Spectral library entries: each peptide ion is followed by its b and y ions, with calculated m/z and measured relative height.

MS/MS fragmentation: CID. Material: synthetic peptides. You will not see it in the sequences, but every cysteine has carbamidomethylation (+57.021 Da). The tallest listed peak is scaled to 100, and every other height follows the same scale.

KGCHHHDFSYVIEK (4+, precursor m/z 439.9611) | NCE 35
147.113[3] y1;195.123[7] y3 2+;244.658[13] y4 2+;276.155[6] y2;291.458[3] b7 3+;326.189[9] y5 2+
340.480[15] b8 3+;369.705[24] y6 2+;379.169[3] b6 2+;389.239[79] y3;423.845[8] b10 3+;425.544[4] y10 3+
456.868[7] b11 3+;488.308[43] y4;500.753[1] y8 2+;510.217[13] b8 2+;524.573[1] y12 3+;537.577[5] b13 3+
543.581[8] y13 3+;553.733[42] b9 2+;569.282[1] y9 2+;620.272[2] b5;635.265[100] b10 2+;637.812[2] y10 2+
651.371[12] y5;684.799[20] b11 2+;738.403[7] y6;741.341[3] b12 2+

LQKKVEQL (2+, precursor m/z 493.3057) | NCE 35
242.150[51] b2;260.160[7] y2;363.729[3] b6 2+;370.245[4] b3;372.734[8] y6 2+;389.203[3] y3
427.758[72] b7 2+;436.764[68] y7 2+;498.340[2] b4;597.408[13] b5;616.366[28] y5;726.451[29] b6
744.461[100] y6;854.509[3] b7;872.520[4] y7

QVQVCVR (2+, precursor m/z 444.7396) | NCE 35
175.119[19] y1;228.134[10] b2;274.187[18] y2;331.176[15] y5 2+;356.193[5] b3;380.710[1] y6 2+
434.218[100] y3;455.261[4] b4;533.286[45] y4;661.345[32] y5;714.360[3] b6

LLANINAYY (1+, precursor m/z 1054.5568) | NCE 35
345.145[3] y2;412.255[4] b4;525.340[9] b5;530.225[3] y4;639.382[6] b6;643.309[3] y5
710.420[24] b7;757.352[5] y6;828.389[13] y7;873.483[100] b8;941.473[1] y8